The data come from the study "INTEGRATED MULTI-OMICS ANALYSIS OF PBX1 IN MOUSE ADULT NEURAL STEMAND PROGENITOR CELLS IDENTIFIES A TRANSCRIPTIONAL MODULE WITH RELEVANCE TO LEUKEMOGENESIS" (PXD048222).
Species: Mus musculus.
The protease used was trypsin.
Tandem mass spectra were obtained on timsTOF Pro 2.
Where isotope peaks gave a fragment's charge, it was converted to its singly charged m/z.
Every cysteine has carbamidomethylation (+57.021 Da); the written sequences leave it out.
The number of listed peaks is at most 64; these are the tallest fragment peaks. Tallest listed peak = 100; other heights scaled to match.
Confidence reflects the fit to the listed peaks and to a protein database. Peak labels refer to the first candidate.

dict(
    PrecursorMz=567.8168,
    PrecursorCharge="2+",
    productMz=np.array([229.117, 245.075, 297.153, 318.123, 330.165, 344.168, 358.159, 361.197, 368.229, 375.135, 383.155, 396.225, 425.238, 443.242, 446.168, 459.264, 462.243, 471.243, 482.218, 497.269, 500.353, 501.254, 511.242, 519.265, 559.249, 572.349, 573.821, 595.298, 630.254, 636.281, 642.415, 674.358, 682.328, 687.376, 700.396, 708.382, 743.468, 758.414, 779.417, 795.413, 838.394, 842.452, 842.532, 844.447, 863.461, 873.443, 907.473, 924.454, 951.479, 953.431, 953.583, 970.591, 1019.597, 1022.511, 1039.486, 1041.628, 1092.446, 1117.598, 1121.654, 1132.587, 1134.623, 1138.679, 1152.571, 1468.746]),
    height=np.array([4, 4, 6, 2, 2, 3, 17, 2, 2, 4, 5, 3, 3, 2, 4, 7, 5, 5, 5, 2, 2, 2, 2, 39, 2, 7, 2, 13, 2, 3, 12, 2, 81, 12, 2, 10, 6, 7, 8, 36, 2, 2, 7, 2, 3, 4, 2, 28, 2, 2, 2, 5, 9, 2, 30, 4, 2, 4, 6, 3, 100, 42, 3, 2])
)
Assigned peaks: nothing assigned
Proposed sequence: no reliable match